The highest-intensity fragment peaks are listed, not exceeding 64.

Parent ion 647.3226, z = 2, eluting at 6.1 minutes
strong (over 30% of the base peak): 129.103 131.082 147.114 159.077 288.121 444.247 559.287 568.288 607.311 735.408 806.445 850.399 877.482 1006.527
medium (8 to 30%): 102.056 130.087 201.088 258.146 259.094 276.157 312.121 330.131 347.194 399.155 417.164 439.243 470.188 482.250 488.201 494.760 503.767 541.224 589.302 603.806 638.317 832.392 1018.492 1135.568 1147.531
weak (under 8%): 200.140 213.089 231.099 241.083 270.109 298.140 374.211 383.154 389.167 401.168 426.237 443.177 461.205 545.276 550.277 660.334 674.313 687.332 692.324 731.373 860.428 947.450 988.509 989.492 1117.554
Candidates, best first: {"SAEEAAKYPAEK": "99%"}
PTMs: none
Calculated monoisotopic mass: 1292.6248 Da
Bond coverage: 11 of 11
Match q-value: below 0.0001
Order not shown by the fragments: none
Fragment matches: 444.25 is y4 | 159.08 is b2 | 877.48 is y8 | 806.45 is y7 | 568.29 is y10++ | 131.08 is a2 | 607.31 is y5 | 1006.53 is y9 | 288.12 is b3 | 147.11 is y1 | 735.41 is y6 | 850.40 is b8 | 129.10 is y1-H2O | 559.29 is y10-H2O++ | 1135.57 is y10 | 603.81 is y11++ | 503.77 is y9++ | 417.16 is b4 | 102.06 is immonium E | 488.20 is b5 | 259.09 is internal EE | 130.09 is y1-NH3 | 330.13 is internal AEE | 276.16 is y2 | 638.32 is prec-H2O++ | 439.24 is y8++ | 589.30 is y5-H2O | 258.15 is y2-H2O | 201.09 is internal AE | 1147.53 is b11 | 494.76 is y9-H2O++ | 1018.49 is b10 | 347.19 is y3 | 832.39 is b8-H2O | 399.16 is b4-H2O | 312.12 is internal AEE-H2O | 470.19 is b5-H2O | 541.22 is b6-H2O | 988.51 is y9-H2O | 426.24 is y4-H2O | 389.17 is a4 | 461.21 is internal YPAE | 401.17 is internal AEEA | 298.14 is internal PAE | 687.33 is b7 | 989.49 is y9-NH3 | 947.45 is b9 | 1117.55 is y10-H2O | 270.11 is b3-H2O | 231.10 is internal EE-CO | 241.08 is internal EE-H2O | 200.14 is internal AK

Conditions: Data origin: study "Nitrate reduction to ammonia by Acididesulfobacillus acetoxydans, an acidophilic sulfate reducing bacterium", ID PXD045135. Sampled organism(s): Acididesulfobacillus acetoxydans. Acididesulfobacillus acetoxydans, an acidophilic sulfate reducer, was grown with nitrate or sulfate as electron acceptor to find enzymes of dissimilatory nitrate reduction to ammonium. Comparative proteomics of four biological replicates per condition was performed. Conditions of this sample: strain: DSM 29876; material: cells; medium: anoxic basal medium with glycerol and yeast extract; time: mid-exponential phase; treatment: sulfate as electron acceptor (20 mM sulfate). Protein cleavage by trypsin. MS2 spectra: HCD, acquired on Orbitrap Exploris 480.